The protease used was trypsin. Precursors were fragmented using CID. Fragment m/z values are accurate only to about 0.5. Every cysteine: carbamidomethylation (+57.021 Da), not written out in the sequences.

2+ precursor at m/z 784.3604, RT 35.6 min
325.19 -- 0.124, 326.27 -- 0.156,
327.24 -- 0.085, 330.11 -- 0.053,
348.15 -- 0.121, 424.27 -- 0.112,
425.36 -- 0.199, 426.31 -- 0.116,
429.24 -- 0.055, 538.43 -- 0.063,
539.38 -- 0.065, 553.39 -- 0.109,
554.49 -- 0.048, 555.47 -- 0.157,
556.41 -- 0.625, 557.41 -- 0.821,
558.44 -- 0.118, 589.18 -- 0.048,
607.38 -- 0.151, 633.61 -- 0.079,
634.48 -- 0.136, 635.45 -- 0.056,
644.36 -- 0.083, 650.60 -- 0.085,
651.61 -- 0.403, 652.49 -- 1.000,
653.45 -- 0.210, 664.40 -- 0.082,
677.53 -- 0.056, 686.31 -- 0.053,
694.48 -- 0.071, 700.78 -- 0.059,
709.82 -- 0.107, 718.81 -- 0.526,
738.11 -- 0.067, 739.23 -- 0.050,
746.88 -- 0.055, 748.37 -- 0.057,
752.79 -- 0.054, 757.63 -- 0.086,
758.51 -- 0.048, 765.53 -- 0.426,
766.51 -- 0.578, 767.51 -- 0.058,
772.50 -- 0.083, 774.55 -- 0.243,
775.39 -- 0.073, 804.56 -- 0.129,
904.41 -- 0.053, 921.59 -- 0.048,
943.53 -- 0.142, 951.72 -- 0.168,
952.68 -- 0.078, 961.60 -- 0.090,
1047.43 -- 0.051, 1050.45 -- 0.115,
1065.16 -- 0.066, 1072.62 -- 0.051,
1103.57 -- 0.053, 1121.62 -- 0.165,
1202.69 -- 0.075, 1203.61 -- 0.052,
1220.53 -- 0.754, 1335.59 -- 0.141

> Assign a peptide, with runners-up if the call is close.
YVNTEGEQEAVDTL
Confidence: secure

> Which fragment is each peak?
y3-H2O 330.11; y3 348.15; y4-H2O 429.24; b5-H2O 589.18; b5 607.38; b6 664.40; y9-H2O 943.53; y9 961.60; b9 1050.45; y10-H2O 1072.62; b10-H2O 1103.57; b10 1121.62; b11-H2O 1202.69; b11 1220.53; b12 1335.59

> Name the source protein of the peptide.
3-isopropylmalate dehydrogenase (leuB, P05645), residues 149 to 162.

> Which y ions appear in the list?
y3 and y9.

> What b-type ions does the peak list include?
b5, b6, b9, b10, b11 and b12.

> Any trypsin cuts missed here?
Zero missed sites.